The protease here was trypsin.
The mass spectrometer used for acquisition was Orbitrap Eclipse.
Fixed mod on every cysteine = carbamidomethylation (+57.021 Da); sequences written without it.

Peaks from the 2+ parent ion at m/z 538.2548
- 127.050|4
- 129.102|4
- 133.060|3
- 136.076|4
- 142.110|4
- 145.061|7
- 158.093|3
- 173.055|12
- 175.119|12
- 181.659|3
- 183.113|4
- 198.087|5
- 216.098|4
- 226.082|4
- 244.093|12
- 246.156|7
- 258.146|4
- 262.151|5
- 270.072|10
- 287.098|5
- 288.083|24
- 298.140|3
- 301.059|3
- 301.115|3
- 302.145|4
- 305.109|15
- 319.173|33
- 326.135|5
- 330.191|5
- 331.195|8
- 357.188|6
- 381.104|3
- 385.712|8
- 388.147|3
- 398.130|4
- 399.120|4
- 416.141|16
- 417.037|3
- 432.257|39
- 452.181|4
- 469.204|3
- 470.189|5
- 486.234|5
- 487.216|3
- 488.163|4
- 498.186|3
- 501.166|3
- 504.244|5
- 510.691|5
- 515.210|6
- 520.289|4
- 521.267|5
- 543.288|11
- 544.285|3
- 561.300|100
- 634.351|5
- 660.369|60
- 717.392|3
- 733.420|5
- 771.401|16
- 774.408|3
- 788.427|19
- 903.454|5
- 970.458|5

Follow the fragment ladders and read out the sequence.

The precursor at m/z 538.2548 with charge 2+ has a neutral mass of 1074.495 Da.

The y ladder begins at 19.018 (water plus a proton) and is read from the C-terminus:
y1 175.119: +156.101 = R
y2 262.151: +87.032 = S
y3 319.173: +57.022 = G
y4 432.257: +113.084 = L/I
y5 561.300: +129.043 = E
y6 660.369: +99.069 = V
y7 788.427: +128.058 = Q
y8 903.454: +115.027 = D
From the end of the y ladder to the whole peptide (MH+): 172.05 = a gap that fits D + G (order open)

b ladder from the N-terminus, baseline proton = 1.007:
b2 173.055: +172.048 = a gap that fits D + G (order open)
b3 288.083: +115.028 = D
b4 416.141: +128.058 = Q
b5 515.210: +99.069 = V

So far the sequence reads <172.048>DQVELGSR, with masses in place of the unread parts. Any L could be I.

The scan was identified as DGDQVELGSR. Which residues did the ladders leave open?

Gap 172.048 -> DG (172.048)
The peptide's calculated mass is 1074.494 Da.

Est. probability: 0.99
Annotated peaks:
* 175.119 = y1
* 262.151 = y2
* 319.173 = y3
* 432.257 = y4
* 561.300 = y5
* 660.369 = y6
* 788.427 = y7
* 903.454 = y8
* 173.055 = b2
* 288.083 = b3
* 416.141 = b4
* 515.210 = b5
* 158.093 = y1-NH3
* 302.145 = y3-NH3
* 543.288 = y5-H2O
* 771.401 = y7-NH3
* 385.712 = y7-H2O^2
* 270.072 = b3-H2O
* 398.130 = b4-H2O
* 498.186 = b5-NH3
* 145.061 = a2
* 388.147 = a4
* 487.216 = a5
* 216.098 = int(DQ-CO)
* 244.093 = int(DQ)
* 258.146 = int(LGS)
* 301.115 = int(GDQ)